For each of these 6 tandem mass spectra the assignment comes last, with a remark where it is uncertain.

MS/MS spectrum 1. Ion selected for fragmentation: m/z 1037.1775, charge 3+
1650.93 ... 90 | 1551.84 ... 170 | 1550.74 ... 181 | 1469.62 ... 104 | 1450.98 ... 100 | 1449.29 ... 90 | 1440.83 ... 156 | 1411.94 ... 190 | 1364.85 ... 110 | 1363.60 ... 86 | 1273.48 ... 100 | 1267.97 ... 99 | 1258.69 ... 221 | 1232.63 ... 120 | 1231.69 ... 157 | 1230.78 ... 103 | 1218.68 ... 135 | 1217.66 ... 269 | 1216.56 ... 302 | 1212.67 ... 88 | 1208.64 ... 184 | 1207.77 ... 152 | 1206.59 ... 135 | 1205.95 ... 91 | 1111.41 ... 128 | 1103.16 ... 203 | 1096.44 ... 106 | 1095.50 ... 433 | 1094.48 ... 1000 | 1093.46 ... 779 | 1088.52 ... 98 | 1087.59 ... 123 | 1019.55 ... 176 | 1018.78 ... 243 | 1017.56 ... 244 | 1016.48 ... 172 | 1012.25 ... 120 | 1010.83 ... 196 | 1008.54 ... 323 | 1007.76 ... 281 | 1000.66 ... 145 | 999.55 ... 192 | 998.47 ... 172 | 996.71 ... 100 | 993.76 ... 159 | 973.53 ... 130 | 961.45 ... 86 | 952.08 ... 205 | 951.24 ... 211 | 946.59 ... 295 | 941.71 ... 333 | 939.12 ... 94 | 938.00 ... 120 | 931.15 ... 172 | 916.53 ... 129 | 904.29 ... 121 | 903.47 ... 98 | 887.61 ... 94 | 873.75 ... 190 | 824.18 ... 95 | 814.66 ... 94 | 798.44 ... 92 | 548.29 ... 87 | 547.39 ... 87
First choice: EGAENIAAFIAEPVM(ox)GAGGVIPPPETYFDK as its M+3 isotope (60%)
Peak annotations:
1650.93 ... 90 (?) | 1551.84 ... 170 (?) | 1550.74 ... 181 (?) | 1469.62 ... 104 (?) | 1450.98 ... 100 (?) | 1449.29 ... 90 (?) | 1440.83 ... 156 (?) | 1411.94 ... 190 (?) | 1364.85 ... 110 (?) | 1363.60 ... 86 (?) | 1273.48 ... 100 (?) | 1267.97 ... 99 (b26^2) | 1258.69 ... 221 (?) | 1232.63 ... 120 (?) | 1231.69 ... 157 (?) | 1230.78 ... 103 (?) | 1218.68 ... 135 (?) | 1217.66 ... 269 (?) | 1216.56 ... 302 (b12) | 1212.67 ... 88 (?) | 1208.64 ... 184 (b25-H2O^2) | 1207.77 ... 152 (?) | 1206.59 ... 135 (y10) | 1205.95 ... 91 (?) | 1111.41 ... 128 (?) | 1103.16 ... 203 (?) | 1096.44 ... 106 (?) | 1095.50 ... 433 (?) | 1094.48 ... 1000 (?) | 1093.46 ... 779 (y9) | 1088.52 ... 98 (b11 isotope) | 1087.59 ... 123 (b11) | 1019.55 ... 176 (?) | 1018.78 ... 243 (?) | 1017.56 ... 244 (?) | 1016.48 ... 172 (b10) | 1012.25 ... 120 (?) | 1010.83 ... 196 (y19^2) | 1008.54 ... 323 (?) | 1007.76 ... 281 (b21^2) | 1000.66 ... 145 (?) | 999.55 ... 192 (?) | 998.47 ... 172 (b10-H2O or b21-H2O^2) | 996.71 ... 100 (?) | 993.76 ... 159 (?) | 973.53 ... 130 (?) | 961.45 ... 86 (?) | 952.08 ... 205 (?) | 951.24 ... 211 (b20^2) | 946.59 ... 295 (?) | 941.71 ... 333 (b20-H2O^2) | 939.12 ... 94 (?) | 938.00 ... 120 (?) | 931.15 ... 172 (?) | 916.53 ... 129 (?) | 904.29 ... 121 (?) | 903.47 ... 98 (b9) | 887.61 ... 94 (?) | 873.75 ... 190 (?) | 824.18 ... 95 (?) | 814.66 ... 94 (?) | 798.44 ... 92 (?) | 548.29 ... 87 (?) | 547.39 ... 87 (y9^2)

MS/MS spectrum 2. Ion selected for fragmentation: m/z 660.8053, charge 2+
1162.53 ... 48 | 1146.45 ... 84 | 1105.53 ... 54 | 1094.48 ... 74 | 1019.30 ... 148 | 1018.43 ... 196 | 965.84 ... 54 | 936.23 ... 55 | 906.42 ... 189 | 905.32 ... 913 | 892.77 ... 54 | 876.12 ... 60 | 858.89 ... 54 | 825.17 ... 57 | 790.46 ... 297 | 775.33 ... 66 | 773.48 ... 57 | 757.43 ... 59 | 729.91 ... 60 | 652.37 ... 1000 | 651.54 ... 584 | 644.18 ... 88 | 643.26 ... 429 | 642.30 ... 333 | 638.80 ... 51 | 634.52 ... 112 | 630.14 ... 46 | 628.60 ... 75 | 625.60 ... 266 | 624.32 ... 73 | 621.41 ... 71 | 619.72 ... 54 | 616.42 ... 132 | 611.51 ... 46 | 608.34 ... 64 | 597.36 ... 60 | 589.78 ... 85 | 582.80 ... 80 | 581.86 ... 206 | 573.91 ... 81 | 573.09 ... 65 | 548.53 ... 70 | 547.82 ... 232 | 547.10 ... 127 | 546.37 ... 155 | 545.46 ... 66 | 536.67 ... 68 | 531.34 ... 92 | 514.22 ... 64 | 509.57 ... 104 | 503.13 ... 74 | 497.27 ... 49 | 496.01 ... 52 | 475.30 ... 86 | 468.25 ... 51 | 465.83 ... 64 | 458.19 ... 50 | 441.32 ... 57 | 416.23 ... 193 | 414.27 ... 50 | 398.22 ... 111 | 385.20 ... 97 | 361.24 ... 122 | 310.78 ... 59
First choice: ASGSLDEDANSVR (99%)
Precursor mass error: +0.5 ppm | Bonds covered: 10 of 12 | Source protein: Aspartate aminotransferase (KP509_20G012700, A0A8T2SEZ2) | Protein positions: 276-288 | Species: Ceratopteris richardii
Peak annotations:
1162.53 ... 48 (y11) | 1146.45 ... 84 (b12) | 1105.53 ... 54 (y10) | 1094.48 ... 74 (?) | 1019.30 ... 148 (y9 isotope) | 1018.43 ... 196 (y9) | 965.84 ... 54 (?) | 936.23 ... 55 (?) | 906.42 ... 189 (y8 isotope) | 905.32 ... 913 (y8) | 892.77 ... 54 (?) | 876.12 ... 60 (?) | 858.89 ... 54 (?) | 825.17 ... 57 (?) | 790.46 ... 297 (y7) | 775.33 ... 66 (b8) | 773.48 ... 57 (?) | 757.43 ... 59 (b8-H2O) | 729.91 ... 60 (?) | 652.37 ... 1000 (?) | 651.54 ... 584 (p-H2O^2) | 644.18 ... 88 (?) | 643.26 ... 429 (?) | 642.30 ... 333 (b7-H2O) | 638.80 ... 51 (?) | 634.52 ... 112 (?) | 630.14 ... 46 (?) | 628.60 ... 75 (?) | 625.60 ... 266 (y12^2) | 624.32 ... 73 (?) | 621.41 ... 71 (?) | 619.72 ... 54 (?) | 616.42 ... 132 (y12-H2O^2) | 611.51 ... 46 (?) | 608.34 ... 64 (?) | 597.36 ... 60 (?) | 589.78 ... 85 (?) | 582.80 ... 80 (?) | 581.86 ... 206 (y11^2) | 573.91 ... 81 (?) | 573.09 ... 65 (?) | 548.53 ... 70 (?) | 547.82 ... 232 (?) | 547.10 ... 127 (?) | 546.37 ... 155 (y5) | 545.46 ... 66 (?) | 536.67 ... 68 (?) | 531.34 ... 92 (b6) | 514.22 ... 64 (?) | 509.57 ... 104 (?) | 503.13 ... 74 (?) | 497.27 ... 49 (?) | 496.01 ... 52 (?) | 475.30 ... 86 (y4) | 468.25 ... 51 (?) | 465.83 ... 64 (?) | 458.19 ... 50 (y4-NH3) | 441.32 ... 57 (?) | 416.23 ... 193 (b5) | 414.27 ... 50 (?) | 398.22 ... 111 (b5-H2O) | 385.20 ... 97 (?) | 361.24 ... 122 (y3) | 310.78 ... 59 (?)

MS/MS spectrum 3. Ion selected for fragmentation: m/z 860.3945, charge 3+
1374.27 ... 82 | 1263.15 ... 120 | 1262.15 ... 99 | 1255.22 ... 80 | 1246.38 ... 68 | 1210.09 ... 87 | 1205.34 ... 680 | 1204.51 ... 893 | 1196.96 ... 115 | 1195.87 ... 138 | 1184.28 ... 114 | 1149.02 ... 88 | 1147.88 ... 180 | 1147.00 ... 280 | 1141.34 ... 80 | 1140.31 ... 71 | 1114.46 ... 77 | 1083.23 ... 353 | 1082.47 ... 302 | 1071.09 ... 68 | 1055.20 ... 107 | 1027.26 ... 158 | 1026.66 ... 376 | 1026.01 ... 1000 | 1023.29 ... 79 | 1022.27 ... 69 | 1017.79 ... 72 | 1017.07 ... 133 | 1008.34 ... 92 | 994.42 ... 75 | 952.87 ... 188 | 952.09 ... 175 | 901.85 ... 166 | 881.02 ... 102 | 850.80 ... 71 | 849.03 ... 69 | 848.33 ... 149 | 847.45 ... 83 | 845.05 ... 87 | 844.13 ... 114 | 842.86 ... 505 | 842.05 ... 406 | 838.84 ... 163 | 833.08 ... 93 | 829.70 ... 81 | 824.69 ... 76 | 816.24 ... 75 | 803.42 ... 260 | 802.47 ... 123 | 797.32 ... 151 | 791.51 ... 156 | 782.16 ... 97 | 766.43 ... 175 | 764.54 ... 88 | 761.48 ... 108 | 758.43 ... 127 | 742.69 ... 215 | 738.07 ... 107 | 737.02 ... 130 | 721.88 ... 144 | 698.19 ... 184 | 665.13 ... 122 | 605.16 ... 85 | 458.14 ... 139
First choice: GIDEIM(ox)TSLAAEDGYDWQEYKK as its M+1 isotope (90%)
Bonds covered: 8 of 21 | Source protein: Ferredoxin--NADP reductase, chloroplastic (KP509_04G111900, A0A8T2V472) | Protein positions: 344-365 | Species: Ceratopteris richardii
Peak annotations:
1374.27 ... 82 (?) | 1263.15 ... 120 (?) | 1262.15 ... 99 (?) | 1255.22 ... 80 (?) | 1246.38 ... 68 (?) | 1210.09 ... 87 (?) | 1205.34 ... 680 (?) | 1204.51 ... 893 (y20^2) | 1196.96 ... 115 (?) | 1195.87 ... 138 (?) | 1184.28 ... 114 (?) | 1149.02 ... 88 (?) | 1147.88 ... 180 (?) | 1147.00 ... 280 (y19^2) | 1141.34 ... 80 (?) | 1140.31 ... 71 (?) | 1114.46 ... 77 (?) | 1083.23 ... 353 (?) | 1082.47 ... 302 (y18^2) | 1071.09 ... 68 (b19^2) | 1055.20 ... 107 (?) | 1027.26 ... 158 (?) | 1026.66 ... 376 (?) | 1026.01 ... 1000 (y17^2) | 1023.29 ... 79 (?) | 1022.27 ... 69 (?) | 1017.79 ... 72 (?) | 1017.07 ... 133 (?) | 1008.34 ... 92 (?) | 994.42 ... 75 (?) | 952.87 ... 188 (y16^2) | 952.09 ... 175 (?) | 901.85 ... 166 (y15^2) | 881.02 ... 102 (?) | 850.80 ... 71 (?) | 849.03 ... 69 (?) | 848.33 ... 149 (?) | 847.45 ... 83 (?) | 845.05 ... 87 (?) | 844.13 ... 114 (?) | 842.86 ... 505 (?) | 842.05 ... 406 (?) | 838.84 ... 163 (?) | 833.08 ... 93 (?) | 829.70 ... 81 (?) | 824.69 ... 76 (?) | 816.24 ... 75 (?) | 803.42 ... 260 (?) | 802.47 ... 123 (?) | 797.32 ... 151 (?) | 791.51 ... 156 (?) | 782.16 ... 97 (?) | 766.43 ... 175 (y12^2) | 764.54 ... 88 (?) | 761.48 ... 108 (?) | 758.43 ... 127 (b7-H2O) | 742.69 ... 215 (?) | 738.07 ... 107 (?) | 737.02 ... 130 (?) | 721.88 ... 144 (?) | 698.19 ... 184 (?) | 665.13 ... 122 (?) | 605.16 ... 85 (?) | 458.14 ... 139 (?)

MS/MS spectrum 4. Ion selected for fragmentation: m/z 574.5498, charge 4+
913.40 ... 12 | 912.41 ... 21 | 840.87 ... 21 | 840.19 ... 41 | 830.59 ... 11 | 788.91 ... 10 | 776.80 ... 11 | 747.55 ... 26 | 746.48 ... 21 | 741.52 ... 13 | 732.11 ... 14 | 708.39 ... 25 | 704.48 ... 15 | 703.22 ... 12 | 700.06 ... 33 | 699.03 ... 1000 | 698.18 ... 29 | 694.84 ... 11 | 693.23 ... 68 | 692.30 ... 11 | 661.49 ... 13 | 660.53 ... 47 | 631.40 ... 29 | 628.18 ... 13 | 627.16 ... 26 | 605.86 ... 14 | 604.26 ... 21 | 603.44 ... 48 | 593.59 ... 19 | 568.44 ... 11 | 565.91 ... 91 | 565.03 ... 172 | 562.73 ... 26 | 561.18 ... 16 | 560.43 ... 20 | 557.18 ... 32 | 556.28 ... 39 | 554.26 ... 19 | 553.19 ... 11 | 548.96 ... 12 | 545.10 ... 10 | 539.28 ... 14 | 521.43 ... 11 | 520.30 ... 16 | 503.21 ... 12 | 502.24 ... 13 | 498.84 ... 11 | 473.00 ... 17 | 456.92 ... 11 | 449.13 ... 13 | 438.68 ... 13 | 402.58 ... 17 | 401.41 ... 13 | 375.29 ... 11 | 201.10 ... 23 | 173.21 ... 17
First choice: TVDSNVSVSEAPTRPHSEILR as its M+1 isotope (99%)
Bonds covered: 4 of 20 | Source protein: Glutamyl-tRNA(Gln) amidotransferase subunit A, chloroplastic/mitochondrial (GATA, A0A8T2UCS9) | Protein positions: 46-66 | Species: Ceratopteris richardii
Peak annotations:
913.40 ... 12 (?) | 912.41 ... 21 (?) | 840.87 ... 21 (?) | 840.19 ... 41 (y15^2) | 830.59 ... 11 (?) | 788.91 ... 10 (?) | 776.80 ... 11 (?) | 747.55 ... 26 (?) | 746.48 ... 21 (?) | 741.52 ... 13 (?) | 732.11 ... 14 (?) | 708.39 ... 25 (?) | 704.48 ... 15 (?) | 703.22 ... 12 (?) | 700.06 ... 33 (?) | 699.03 ... 1000 (y19^3) | 698.18 ... 29 (?) | 694.84 ... 11 (?) | 693.23 ... 68 (?) | 692.30 ... 11 (?) | 661.49 ... 13 (?) | 660.53 ... 47 (y18^3) | 631.40 ... 29 (?) | 628.18 ... 13 (?) | 627.16 ... 26 (?) | 605.86 ... 14 (?) | 604.26 ... 21 (?) | 603.44 ... 48 (y10^2) | 593.59 ... 19 (?) | 568.44 ... 11 (?) | 565.91 ... 91 (?) | 565.03 ... 172 (?) | 562.73 ... 26 (?) | 561.18 ... 16 (?) | 560.43 ... 20 (?) | 557.18 ... 32 (?) | 556.28 ... 39 (?) | 554.26 ... 19 (?) | 553.19 ... 11 (?) | 548.96 ... 12 (?) | 545.10 ... 10 (?) | 539.28 ... 14 (?) | 521.43 ... 11 (?) | 520.30 ... 16 (?) | 503.21 ... 12 (?) | 502.24 ... 13 (?) | 498.84 ... 11 (?) | 473.00 ... 17 (?) | 456.92 ... 11 (?) | 449.13 ... 13 (?) | 438.68 ... 13 (?) | 402.58 ... 17 (?) | 401.41 ... 13 (?) | 375.29 ... 11 (?) | 201.10 ... 23 (b2) | 173.21 ... 17 (?)

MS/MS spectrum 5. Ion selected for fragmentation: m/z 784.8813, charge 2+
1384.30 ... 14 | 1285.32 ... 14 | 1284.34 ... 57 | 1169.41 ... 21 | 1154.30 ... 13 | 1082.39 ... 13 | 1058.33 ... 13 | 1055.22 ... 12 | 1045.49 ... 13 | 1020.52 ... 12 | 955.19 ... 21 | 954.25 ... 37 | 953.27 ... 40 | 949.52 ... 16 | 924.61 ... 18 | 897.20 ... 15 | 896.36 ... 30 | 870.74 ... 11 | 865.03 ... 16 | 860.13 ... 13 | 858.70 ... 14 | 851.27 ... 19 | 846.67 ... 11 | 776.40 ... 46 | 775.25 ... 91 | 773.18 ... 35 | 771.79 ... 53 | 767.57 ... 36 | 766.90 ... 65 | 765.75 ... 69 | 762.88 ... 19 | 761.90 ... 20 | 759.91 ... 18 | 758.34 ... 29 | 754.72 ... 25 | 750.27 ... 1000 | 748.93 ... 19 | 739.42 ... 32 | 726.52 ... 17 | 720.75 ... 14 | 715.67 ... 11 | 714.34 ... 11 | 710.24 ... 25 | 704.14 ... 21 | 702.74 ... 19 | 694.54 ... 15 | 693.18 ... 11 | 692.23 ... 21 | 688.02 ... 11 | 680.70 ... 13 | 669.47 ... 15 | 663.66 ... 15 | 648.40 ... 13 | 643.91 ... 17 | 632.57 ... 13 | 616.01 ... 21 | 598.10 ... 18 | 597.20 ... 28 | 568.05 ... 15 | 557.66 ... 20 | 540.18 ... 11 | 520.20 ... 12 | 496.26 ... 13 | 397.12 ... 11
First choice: NAVDSEGGEITVAAVH (90%)
Precursor mass error: +0.1 ppm | Bonds covered: 6 of 15 | Source protein: Cytochrome P450 (KP509_30G051500, A0A8T2R436) | Protein positions: 325-340 | Species: Ceratopteris richardii
Peak annotations:
1384.30 ... 14 (?) | 1285.32 ... 14 (y13 isotope) | 1284.34 ... 57 (y13) | 1169.41 ... 21 (y12) | 1154.30 ... 13 (?) | 1082.39 ... 13 (?) | 1058.33 ... 13 (?) | 1055.22 ... 12 (?) | 1045.49 ... 13 (?) | 1020.52 ... 12 (?) | 955.19 ... 21 (?) | 954.25 ... 37 (?) | 953.27 ... 40 (y10) | 949.52 ... 16 (?) | 924.61 ... 18 (?) | 897.20 ... 15 (y9 isotope) | 896.36 ... 30 (y9) | 870.74 ... 11 (?) | 865.03 ... 16 (?) | 860.13 ... 13 (?) | 858.70 ... 14 (?) | 851.27 ... 19 (?) | 846.67 ... 11 (?) | 776.40 ... 46 (?) | 775.25 ... 91 (?) | 773.18 ... 35 (?) | 771.79 ... 53 (?) | 767.57 ... 36 (?) | 766.90 ... 65 (?) | 765.75 ... 69 (?) | 762.88 ... 19 (?) | 761.90 ... 20 (?) | 759.91 ... 18 (?) | 758.34 ... 29 (?) | 754.72 ... 25 (?) | 750.27 ... 1000 (?) | 748.93 ... 19 (?) | 739.42 ... 32 (?) | 726.52 ... 17 (?) | 720.75 ... 14 (?) | 715.67 ... 11 (?) | 714.34 ... 11 (?) | 710.24 ... 25 (y7) | 704.14 ... 21 (?) | 702.74 ... 19 (?) | 694.54 ... 15 (?) | 693.18 ... 11 (?) | 692.23 ... 21 (?) | 688.02 ... 11 (?) | 680.70 ... 13 (?) | 669.47 ... 15 (?) | 663.66 ... 15 (?) | 648.40 ... 13 (?) | 643.91 ... 17 (?) | 632.57 ... 13 (?) | 616.01 ... 21 (b6) | 598.10 ... 18 (?) | 597.20 ... 28 (y6) | 568.05 ... 15 (?) | 557.66 ... 20 (?) | 540.18 ... 11 (?) | 520.20 ... 12 (?) | 496.26 ... 13 (?) | 397.12 ... 11 (?)

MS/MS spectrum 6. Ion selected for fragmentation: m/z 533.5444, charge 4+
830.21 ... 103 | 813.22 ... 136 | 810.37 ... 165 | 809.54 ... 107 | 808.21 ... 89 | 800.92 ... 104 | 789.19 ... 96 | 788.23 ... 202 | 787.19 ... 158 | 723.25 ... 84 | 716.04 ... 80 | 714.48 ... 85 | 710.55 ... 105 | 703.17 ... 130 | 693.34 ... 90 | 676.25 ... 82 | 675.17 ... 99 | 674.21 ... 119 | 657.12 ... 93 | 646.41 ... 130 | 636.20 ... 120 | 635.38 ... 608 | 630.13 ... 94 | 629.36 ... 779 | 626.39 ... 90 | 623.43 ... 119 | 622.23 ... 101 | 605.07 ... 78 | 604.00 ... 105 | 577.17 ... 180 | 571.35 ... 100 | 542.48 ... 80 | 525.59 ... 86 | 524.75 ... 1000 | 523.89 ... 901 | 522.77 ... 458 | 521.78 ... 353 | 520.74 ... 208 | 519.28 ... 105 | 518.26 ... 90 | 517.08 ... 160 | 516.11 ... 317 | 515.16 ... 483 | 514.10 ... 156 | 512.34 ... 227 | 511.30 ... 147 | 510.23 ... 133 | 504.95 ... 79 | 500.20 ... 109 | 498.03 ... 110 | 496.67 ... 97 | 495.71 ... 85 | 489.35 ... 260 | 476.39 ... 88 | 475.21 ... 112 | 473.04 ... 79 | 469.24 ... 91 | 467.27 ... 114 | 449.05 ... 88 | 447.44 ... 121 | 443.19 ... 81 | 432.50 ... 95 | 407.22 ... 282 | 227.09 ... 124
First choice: LIGVEPTESNILSGGKPGPHK as its M+1 isotope (65%)
Peak annotations:
830.21 ... 103 (?) | 813.22 ... 136 (?) | 810.37 ... 165 (?) | 809.54 ... 107 (?) | 808.21 ... 89 (?) | 800.92 ... 104 (?) | 789.19 ... 96 (?) | 788.23 ... 202 (?) | 787.19 ... 158 (?) | 723.25 ... 84 (?) | 716.04 ... 80 (?) | 714.48 ... 85 (?) | 710.55 ... 105 (b7) | 703.17 ... 130 (?) | 693.34 ... 90 (?) | 676.25 ... 82 (?) | 675.17 ... 99 (?) | 674.21 ... 119 (?) | 657.12 ... 93 (?) | 646.41 ... 130 (y13^2 or y6-NH3) | 636.20 ... 120 (?) | 635.38 ... 608 (y19^3) | 630.13 ... 94 (?) | 629.36 ... 779 (?) | 626.39 ... 90 (?) | 623.43 ... 119 (?) | 622.23 ... 101 (?) | 605.07 ... 78 (?) | 604.00 ... 105 (?) | 577.17 ... 180 (?) | 571.35 ... 100 (?) | 542.48 ... 80 (?) | 525.59 ... 86 (?) | 524.75 ... 1000 (?) | 523.89 ... 901 (?) | 522.77 ... 458 (?) | 521.78 ... 353 (?) | 520.74 ... 208 (b10^2) | 519.28 ... 105 (?) | 518.26 ... 90 (?) | 517.08 ... 160 (?) | 516.11 ... 317 (?) | 515.16 ... 483 (?) | 514.10 ... 156 (?) | 512.34 ... 227 (b5) | 511.30 ... 147 (?) | 510.23 ... 133 (?) | 504.95 ... 79 (?) | 500.20 ... 109 (?) | 498.03 ... 110 (?) | 496.67 ... 97 (?) | 495.71 ... 85 (?) | 489.35 ... 260 (y10^2) | 476.39 ... 88 (?) | 475.21 ... 112 (?) | 473.04 ... 79 (?) | 469.24 ... 91 (?) | 467.27 ... 114 (?) | 449.05 ... 88 (?) | 447.44 ... 121 (?) | 443.19 ... 81 (?) | 432.50 ... 95 (?) | 407.22 ... 282 (?) | 227.09 ... 124 (b2)

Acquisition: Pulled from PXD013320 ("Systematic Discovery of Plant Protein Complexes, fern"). Organism of origin: Ceratopteris richardii. Frozen fronds powdered, extracted in Tris/NaCl/NP40 buffer, fractionated by SEC (BioSep SEC-s4000), SP3 bead digestion with trypsin, C18 desalting, Orbitrap Fusion data-dependent CID, 75 min gradient. The protease used was trypsin. Analysis was carried out on Orbitrap Fusion. The fragment scans are low resolution (about ±0.5 m/z).